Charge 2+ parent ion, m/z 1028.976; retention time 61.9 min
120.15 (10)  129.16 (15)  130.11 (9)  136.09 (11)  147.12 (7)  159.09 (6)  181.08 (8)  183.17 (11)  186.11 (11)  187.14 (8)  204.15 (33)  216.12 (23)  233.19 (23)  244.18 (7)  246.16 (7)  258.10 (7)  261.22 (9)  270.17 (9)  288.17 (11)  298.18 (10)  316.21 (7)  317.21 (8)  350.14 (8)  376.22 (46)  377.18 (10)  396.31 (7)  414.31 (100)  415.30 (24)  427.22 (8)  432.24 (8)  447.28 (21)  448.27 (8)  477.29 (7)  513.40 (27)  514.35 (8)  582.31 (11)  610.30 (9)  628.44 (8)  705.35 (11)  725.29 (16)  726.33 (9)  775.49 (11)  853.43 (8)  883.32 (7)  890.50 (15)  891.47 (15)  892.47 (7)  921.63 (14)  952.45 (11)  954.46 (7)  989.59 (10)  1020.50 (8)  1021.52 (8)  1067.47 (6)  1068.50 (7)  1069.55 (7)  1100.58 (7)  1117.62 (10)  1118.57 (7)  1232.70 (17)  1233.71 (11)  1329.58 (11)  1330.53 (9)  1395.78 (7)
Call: SQPYDAYDQVDFDVPIGK (99%)
Chemical formula: C93H133N21O32; Calculated monoisotopic mass: 2055.9426 Da; Matched intensity: 51%; Bonds covered: 13 of 17; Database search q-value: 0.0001; Organism: Exaiptasia diaphana; Neutral mass: 2055.937 Da
Fragment annotation:
414.31 → y4
204.15 → y2
513.40 → y5
415.30 → y4 13C
216.12 → b2
1232.70 → y11
129.16 → y1-H2O
890.50 → y8
921.63 → y16(2+)
775.49 → y7
136.09 → imm(Y)
1233.71 → y11 13C
186.11 → y2-H2O
989.59 → y9
1117.62 → y10
120.15 → imm(F)
610.30 → y6-H2O
628.44 → y6
514.35 → y5 13C
317.21 → y3
147.12 → y1
1118.57 → y10 13C
1100.58 → y10-NH3
396.31 → y4-H2O
1068.50 → b9
1395.78 → y12

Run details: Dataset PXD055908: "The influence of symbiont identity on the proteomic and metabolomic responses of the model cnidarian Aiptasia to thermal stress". Source organism: Exaiptasia diaphana. Sample details: material: host tissue fraction (symbionts removed). The proteins had been digested by trypsin. Instrument = Orbitrap Fusion Lumos; fragmentation = HCD. Fragments were measured at unit resolution, so match them within 0.5 m/z.